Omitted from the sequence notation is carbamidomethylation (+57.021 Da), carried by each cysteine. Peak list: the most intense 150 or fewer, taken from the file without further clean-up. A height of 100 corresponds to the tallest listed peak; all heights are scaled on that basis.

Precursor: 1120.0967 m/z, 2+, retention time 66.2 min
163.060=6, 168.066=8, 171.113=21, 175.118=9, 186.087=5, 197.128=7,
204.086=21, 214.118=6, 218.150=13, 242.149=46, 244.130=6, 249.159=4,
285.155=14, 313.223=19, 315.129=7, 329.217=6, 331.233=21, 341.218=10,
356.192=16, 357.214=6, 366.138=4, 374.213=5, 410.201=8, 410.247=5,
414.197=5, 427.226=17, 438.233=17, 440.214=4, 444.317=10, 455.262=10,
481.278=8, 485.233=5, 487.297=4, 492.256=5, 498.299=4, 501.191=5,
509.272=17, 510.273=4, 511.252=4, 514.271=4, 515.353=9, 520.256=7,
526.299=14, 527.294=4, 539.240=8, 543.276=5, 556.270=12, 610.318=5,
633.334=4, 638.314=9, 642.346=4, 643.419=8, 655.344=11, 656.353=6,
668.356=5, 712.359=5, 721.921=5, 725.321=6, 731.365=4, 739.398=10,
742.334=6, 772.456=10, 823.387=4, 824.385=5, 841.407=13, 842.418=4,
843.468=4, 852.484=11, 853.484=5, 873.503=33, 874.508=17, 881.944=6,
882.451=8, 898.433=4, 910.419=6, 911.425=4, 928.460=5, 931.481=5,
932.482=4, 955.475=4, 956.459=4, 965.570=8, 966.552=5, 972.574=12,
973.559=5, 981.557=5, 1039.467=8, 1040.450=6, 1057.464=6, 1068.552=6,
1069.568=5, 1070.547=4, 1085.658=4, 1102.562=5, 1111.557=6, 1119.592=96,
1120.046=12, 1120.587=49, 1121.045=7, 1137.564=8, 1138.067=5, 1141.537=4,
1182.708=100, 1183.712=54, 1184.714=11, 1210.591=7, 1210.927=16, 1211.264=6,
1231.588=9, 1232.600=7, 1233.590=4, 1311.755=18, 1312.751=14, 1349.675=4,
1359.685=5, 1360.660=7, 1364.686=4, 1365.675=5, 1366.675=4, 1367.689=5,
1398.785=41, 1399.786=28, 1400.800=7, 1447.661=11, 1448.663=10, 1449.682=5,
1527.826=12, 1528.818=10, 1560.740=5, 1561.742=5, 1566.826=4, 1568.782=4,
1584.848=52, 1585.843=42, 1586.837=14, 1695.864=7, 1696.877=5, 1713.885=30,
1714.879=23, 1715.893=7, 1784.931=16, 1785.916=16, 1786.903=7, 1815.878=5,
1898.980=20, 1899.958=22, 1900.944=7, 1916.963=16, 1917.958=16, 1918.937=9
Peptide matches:
- VAAVNAEGESEPLVTEQAIIAK (prob. 0.99)
Formula: C97H163N25O35
Precursor error: +2.0 ppm
Intensity explained: 56%
Observed mass: 2238.179 Da
Residues whose order the peaks leave open: A21-K22
Ions assigned: b2 171.113; internal NA 186.087; internal VN 214.118; y2 218.150; b3 242.149; internal AVN 285.155; y3-H2O 313.223; internal NAE 315.129; y3 331.233; b4 341.218; internal AAVN 356.192; internal VNAE 414.197; b5-NH3 438.233; y4 444.317; b5 455.262; b6-NH3 509.272; b6-NH3 isotope 510.273; y5 515.353; b6 526.299; b7-NH3 638.314; y6 643.419; b7 655.344; b7 isotope 656.353; b8 712.359; y7 772.456; b9-H2O 823.387; b9-NH3 824.385; b9 841.407; b9 isotope 842.418; y8 873.503; y8 isotope 874.508; b10-H2O 910.419; b10-H2O isotope 911.425; y9 972.574; b11-H2O 1039.467; b11-NH3 1040.450; y21++ 1070.547; y10 1085.658; y11 1182.708; y11 isotope 1183.712; y11 2nd isotope 1184.714; y12 1311.755; y12 isotope 1312.751; b14-NH3 1349.675; y13 1398.785; y13 isotope 1399.786; y13 2nd isotope 1400.800; y14 1527.826; y14 isotope 1528.818; y15-H2O 1566.826; y15 1584.848; y15 isotope 1585.843; y15 2nd isotope 1586.837; y16-H2O 1695.864; y16-H2O isotope 1696.877; y16 1713.885; y16 isotope 1714.879; y16 2nd isotope 1715.893; y17 1784.931; y18 1898.980

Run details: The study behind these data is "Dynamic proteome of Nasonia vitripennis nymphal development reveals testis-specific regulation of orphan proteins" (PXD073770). The sample is from Nasonia vitripennis. The digesting enzyme was trypsin. The measurements were made on Q Exactive HF.